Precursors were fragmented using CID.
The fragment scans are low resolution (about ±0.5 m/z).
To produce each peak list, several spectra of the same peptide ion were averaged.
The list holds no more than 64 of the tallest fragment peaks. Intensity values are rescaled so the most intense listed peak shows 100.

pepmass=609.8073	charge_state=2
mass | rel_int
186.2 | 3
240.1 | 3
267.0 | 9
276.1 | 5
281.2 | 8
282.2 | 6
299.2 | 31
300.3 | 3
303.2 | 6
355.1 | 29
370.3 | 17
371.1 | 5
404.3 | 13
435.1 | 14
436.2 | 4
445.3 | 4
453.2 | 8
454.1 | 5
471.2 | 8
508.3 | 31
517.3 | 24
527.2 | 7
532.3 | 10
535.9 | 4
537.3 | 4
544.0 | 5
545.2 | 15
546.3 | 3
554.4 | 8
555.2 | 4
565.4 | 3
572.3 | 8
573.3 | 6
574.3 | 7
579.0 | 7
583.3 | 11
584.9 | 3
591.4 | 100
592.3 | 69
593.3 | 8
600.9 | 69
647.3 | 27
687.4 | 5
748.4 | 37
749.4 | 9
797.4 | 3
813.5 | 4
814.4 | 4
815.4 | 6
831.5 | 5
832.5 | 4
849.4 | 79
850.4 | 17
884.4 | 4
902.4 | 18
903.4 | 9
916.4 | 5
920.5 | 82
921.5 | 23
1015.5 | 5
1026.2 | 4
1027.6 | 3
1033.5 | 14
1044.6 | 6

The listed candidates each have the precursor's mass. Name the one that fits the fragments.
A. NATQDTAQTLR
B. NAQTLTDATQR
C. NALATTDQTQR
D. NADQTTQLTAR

Answer: C (NALATTDQTQR). Match counts for b and y ions: 4 for A, 9 for B, 18 for C and 4 for D.

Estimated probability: 0.99
Ions assigned: y8 (920.5); y7 (849.4); precursor-H2O++ (600.9); y6 (748.4); b3 (299.2); y9-H2O++ (508.3); y5 (647.3); y9++ (517.3); y8 M+1 (921.5); y8-H2O (902.4); y7 M+1 (850.4); b4 (370.3); y9 (1033.5); y3 (404.3); y4 (532.3); y6 M+1 (749.4); b5 (471.2); b6-H2O (554.4); b5-H2O (453.2); b6 (572.3); b3-H2O (281.2); y2 (303.2); b10 (1044.6); b8 (815.4); b9 (916.4); b4 M+1 (371.1); b7 (687.4); y9-H2O (1015.5); y7-H2O (831.5); b2 (186.2); b8-H2O (797.4)